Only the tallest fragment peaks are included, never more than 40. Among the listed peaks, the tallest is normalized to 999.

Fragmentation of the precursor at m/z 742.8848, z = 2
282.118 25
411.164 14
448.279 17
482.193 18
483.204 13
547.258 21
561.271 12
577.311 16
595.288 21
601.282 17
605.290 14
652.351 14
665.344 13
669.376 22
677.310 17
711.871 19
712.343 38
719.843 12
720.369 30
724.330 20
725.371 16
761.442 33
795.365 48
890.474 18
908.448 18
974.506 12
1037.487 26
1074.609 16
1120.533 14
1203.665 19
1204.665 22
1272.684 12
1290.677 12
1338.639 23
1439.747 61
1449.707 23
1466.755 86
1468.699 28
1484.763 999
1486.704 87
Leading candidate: H(cam)SEALEALETSIK 0.65; alternatively (cam)-HSEALEALETSIK 0.20
The peaks do not settle the modification site.
Protein: FERM, ARHGEF and pleckstrin domain-containing protein 1 (Farp1, F8VPU2) | Position in protein: 647-659
Marked peaks for the leading candidate: y4 (448.279); y5 +E (577.311); y7 +AL (761.442); y8 +E (890.474); y10 +AL (1074.609); y11 +E (1203.665); y12 +S (1290.677); b2 +H(cam)S (282.118); b3 +E (411.164); b4 +A (482.193); b5 +L (595.288); b6 +E (724.330); b7 +A (795.365); b8 +L (908.448); b9 +E (1037.487); b12 +TSI (1338.639); y12-H2O (1272.684); b10-H2O (1120.533); p (1484.763); y11+i (1204.665)

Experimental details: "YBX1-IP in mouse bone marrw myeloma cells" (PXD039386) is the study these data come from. The specimen is from Mus musculus. Enzymatic digestion was performed using trypsin. Fragmentation: CID; instrument: Q Exactive HF.